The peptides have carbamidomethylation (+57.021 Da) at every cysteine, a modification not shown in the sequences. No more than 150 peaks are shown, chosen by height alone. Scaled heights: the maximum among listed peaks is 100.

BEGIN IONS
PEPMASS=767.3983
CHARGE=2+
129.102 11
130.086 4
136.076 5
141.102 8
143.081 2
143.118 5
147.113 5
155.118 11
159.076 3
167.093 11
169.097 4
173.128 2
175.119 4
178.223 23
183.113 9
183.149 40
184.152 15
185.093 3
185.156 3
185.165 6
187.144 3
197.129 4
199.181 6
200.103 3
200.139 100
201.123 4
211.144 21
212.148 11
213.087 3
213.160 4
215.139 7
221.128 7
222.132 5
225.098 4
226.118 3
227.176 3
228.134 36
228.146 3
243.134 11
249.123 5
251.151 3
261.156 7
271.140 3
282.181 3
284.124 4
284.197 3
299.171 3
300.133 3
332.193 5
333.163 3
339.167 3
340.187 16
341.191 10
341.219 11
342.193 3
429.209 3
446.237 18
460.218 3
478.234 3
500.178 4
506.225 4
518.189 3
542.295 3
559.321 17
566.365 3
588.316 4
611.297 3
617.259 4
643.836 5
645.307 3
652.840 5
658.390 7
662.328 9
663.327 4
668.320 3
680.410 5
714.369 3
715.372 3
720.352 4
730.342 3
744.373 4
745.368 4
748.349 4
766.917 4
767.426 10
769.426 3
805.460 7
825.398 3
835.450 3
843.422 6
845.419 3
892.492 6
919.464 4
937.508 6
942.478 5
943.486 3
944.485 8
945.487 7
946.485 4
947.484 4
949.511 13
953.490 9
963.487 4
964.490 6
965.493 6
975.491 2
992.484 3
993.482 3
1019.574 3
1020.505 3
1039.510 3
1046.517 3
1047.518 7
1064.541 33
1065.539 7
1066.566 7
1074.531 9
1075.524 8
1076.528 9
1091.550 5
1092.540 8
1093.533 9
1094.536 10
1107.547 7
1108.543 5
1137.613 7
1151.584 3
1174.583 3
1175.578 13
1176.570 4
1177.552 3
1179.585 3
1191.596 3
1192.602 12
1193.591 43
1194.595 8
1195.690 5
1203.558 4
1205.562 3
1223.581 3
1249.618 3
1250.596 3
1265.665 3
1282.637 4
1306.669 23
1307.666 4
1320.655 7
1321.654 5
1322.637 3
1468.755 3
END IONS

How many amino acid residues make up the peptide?
The peptide is 14 residues long.

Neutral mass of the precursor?
Multiplying (m/z − 1.00728) by 2 gives a neutral mass of 1532.782 Da.

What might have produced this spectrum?
NIIEN[Deamidated]GSFVINANK
Assignment confidence: 99%

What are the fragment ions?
{"129.102": "y1-H2O", "130.086": "y1-NH3", "147.113": "y1", "185.165": "internal VI-CO", "199.181": "internal II-CO", "200.139": "a2", "213.160": "internal VI", "215.139": "internal IE-CO", "227.176": "internal II", "228.134": "b2", "243.134": "internal IE", "261.156": "y2", "299.171": "internal INA", "300.133": "internal NAN", "332.193": "y3", "341.219": "b3", "429.209": "y4-NH3", "446.237": "y4", "542.295": "y5-NH3", "559.321": "y5", "658.390": "y6", "805.460": "y7", "892.492": "y8", "949.511": "y9", "1047.518": "y10-NH3", "1064.541": "y10", "1065.539": "y10 13C", "1175.578": "y11-H2O", "1176.570": "y11-H2O 13C", "1193.591": "y11", "1194.595": "y11 13C", "1306.669": "y12", "1307.666": "y12 13C"}

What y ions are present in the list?
y1, y2, y3, y4, y5, y6, y7, y8, y9, y10, y11 and y12.

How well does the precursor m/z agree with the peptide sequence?
theoretical_mz=767.3990; error=-0.9 ppm.